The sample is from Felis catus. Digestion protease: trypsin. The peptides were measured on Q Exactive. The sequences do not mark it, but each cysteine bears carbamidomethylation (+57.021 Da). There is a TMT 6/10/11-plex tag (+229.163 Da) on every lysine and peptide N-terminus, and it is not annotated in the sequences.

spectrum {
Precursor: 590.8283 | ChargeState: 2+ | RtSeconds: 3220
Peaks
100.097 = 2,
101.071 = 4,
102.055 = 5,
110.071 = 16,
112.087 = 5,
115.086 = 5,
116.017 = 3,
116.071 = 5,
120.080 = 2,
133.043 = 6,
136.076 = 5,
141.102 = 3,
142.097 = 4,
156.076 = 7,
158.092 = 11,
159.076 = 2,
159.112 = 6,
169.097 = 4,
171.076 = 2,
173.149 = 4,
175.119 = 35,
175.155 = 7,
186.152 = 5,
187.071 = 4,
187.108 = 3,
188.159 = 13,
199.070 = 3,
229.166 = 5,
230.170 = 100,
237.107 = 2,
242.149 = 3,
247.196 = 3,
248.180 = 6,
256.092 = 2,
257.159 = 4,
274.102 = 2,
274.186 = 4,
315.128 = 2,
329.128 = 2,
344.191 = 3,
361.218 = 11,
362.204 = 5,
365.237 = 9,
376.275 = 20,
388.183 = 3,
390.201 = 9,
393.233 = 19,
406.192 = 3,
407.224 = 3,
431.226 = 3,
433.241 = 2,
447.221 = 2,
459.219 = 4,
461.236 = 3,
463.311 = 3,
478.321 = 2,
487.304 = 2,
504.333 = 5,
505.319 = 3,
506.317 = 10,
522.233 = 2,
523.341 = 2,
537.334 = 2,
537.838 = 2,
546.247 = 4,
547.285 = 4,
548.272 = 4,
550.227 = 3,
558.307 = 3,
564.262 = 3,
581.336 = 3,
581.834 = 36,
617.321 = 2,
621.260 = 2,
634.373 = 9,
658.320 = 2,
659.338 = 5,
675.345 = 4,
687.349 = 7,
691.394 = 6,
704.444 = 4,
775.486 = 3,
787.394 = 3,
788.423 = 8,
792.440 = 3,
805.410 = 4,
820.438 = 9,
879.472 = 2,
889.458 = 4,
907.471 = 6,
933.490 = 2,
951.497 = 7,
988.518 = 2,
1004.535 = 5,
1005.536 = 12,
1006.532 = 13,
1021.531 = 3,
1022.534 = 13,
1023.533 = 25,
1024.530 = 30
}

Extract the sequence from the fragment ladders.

Precursor m/z 590.8283, charge 2+, neutral mass 1179.642 Da.

y fragments, read from the C-terminus, starting with one water and one proton (19.018):
y1 175.119: +156.101 = R
y2 274.186: +99.067 = V
y3 361.218: +87.032 = S
y(n) 547.285: +186.067 = a gap, perhaps W, or A + D, or E + G
y(n) 675.345: +128.060 = Q
y(n) 788.423: +113.078 = L/I
How far from the last y ion to MH+? 392.23 = Y with the terminal +229.16

Starting from a proton (1.007), the b series reads from the N-terminus:
b1 393.233: +392.226 = Y with the terminal +229.16
b2 506.317: +113.084 = L/I
b3 634.373: +128.056 = Q
b4 691.394: +57.021 = G
b5 820.438: +129.044 = E
b6 907.471: +87.033 = S
b7 1006.532: +99.061 = V
Last b ion to whole peptide (MH+, less water): 156.11 = R

The matched peptide is YIQGESVR, calculated mass 1179.645 Da. Note that the steps do not separate L from I.

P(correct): 99%
Peak identities: 101.071 [imm Q] | 102.055 [imm E] | 112.087 [imm R-NH3] | 136.076 [imm Y] | 158.092 [y1-NH3] | 175.119 [y1] | 230.170 [intact tag] | 256.092 [internal GES-H2O] | 257.159 [y2-NH3] | 274.102 [internal GES] | 274.186 [y2] | 315.128 [internal QGE] | 344.191 [y3-NH3] | 361.218 [y3] | 365.237 [a1] | 393.233 [b1] | 478.321 [a2] | 506.317 [b2] | 547.285 [y5] | 634.373 [b3] | 658.320 [y6-NH3] | 675.345 [y6] | 691.394 [b4] | 788.423 [y7] | 792.440 [a5] | 820.438 [b5] | 879.472 [a6] | 889.458 [b6-H2O] | 907.471 [b6] | 988.518 [b7-H2O] | 1006.532 [b7]